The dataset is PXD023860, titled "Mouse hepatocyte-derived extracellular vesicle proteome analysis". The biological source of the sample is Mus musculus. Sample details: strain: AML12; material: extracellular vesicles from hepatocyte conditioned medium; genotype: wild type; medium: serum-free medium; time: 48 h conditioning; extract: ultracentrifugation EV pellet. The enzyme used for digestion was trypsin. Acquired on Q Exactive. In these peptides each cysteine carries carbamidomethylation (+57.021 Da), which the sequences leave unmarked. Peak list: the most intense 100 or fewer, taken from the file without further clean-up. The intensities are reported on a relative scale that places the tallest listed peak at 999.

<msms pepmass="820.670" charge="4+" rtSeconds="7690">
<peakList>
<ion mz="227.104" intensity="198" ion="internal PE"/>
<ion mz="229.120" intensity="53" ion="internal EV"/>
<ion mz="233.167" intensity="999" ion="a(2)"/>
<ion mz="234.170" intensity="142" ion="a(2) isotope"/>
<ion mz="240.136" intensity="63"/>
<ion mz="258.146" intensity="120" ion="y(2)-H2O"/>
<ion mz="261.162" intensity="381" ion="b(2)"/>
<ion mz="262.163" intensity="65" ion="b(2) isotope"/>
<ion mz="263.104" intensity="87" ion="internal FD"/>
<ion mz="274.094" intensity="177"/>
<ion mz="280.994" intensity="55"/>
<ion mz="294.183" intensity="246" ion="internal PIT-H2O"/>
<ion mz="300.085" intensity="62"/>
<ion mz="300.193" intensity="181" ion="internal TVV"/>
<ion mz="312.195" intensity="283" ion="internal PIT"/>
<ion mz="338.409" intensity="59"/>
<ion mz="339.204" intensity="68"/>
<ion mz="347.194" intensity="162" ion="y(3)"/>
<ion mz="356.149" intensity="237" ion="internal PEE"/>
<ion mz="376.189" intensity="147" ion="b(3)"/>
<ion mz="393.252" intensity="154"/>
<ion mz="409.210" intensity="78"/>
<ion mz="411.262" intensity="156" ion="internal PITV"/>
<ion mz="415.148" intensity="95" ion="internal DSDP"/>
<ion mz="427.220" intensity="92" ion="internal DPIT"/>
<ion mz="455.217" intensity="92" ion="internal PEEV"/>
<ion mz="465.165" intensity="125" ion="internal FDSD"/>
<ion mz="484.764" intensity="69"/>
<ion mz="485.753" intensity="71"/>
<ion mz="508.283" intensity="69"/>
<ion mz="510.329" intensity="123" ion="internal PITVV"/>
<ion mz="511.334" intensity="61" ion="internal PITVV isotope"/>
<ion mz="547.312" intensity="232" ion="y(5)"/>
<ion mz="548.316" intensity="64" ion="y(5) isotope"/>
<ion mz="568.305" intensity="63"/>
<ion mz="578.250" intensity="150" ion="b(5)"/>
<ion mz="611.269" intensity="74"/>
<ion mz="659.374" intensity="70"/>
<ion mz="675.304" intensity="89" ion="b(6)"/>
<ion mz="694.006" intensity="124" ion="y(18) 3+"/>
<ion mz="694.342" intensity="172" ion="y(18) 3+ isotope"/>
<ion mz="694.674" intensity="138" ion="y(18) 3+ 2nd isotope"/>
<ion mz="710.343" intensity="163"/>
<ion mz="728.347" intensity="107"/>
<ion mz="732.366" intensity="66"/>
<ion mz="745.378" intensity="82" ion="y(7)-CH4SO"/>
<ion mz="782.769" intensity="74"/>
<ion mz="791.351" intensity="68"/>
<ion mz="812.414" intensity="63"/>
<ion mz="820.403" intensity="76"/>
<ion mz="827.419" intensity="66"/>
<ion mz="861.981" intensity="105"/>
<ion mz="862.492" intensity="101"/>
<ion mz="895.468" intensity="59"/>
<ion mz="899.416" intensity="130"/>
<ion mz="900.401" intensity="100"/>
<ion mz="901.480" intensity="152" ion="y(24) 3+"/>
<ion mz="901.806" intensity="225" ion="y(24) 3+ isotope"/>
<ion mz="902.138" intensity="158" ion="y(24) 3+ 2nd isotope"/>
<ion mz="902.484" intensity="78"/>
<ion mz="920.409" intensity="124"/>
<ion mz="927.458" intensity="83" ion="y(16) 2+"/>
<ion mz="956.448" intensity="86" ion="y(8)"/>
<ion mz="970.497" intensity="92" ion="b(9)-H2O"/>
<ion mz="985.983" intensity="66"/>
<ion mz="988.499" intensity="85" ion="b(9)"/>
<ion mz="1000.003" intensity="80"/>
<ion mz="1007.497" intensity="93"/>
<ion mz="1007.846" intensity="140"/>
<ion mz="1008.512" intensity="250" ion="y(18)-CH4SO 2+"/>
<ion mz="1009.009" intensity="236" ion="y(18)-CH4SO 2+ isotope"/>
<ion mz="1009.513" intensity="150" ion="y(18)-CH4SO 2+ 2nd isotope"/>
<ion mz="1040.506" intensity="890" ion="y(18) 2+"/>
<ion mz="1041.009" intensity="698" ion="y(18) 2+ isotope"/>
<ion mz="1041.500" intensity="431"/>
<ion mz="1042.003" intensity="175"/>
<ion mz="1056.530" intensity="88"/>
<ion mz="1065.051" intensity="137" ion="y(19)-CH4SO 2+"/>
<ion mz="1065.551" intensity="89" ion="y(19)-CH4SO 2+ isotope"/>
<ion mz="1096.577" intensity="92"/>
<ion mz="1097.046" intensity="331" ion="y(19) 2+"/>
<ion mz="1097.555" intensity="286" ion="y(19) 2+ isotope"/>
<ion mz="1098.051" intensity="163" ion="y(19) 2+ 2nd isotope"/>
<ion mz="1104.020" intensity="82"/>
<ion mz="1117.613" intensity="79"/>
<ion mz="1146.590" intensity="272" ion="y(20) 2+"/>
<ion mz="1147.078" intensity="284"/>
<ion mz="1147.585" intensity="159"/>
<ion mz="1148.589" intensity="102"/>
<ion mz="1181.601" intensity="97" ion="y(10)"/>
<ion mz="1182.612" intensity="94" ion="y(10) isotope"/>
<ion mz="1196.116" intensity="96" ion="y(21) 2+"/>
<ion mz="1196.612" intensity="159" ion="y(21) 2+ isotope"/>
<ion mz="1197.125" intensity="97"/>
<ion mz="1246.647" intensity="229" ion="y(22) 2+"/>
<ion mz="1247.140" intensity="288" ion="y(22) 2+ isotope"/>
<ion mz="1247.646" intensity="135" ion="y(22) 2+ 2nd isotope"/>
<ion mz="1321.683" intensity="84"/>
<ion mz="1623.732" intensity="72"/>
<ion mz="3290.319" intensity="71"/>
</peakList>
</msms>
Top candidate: LFDSDPITVVLPEEVSKDNPKFM[Oxidation]DTVAEK (confident, 99%)
Mods: oxidation on M23; Explained intensity: 69%; Protein's organism: Mus musculus; Measured neutral mass: 3278.651 Da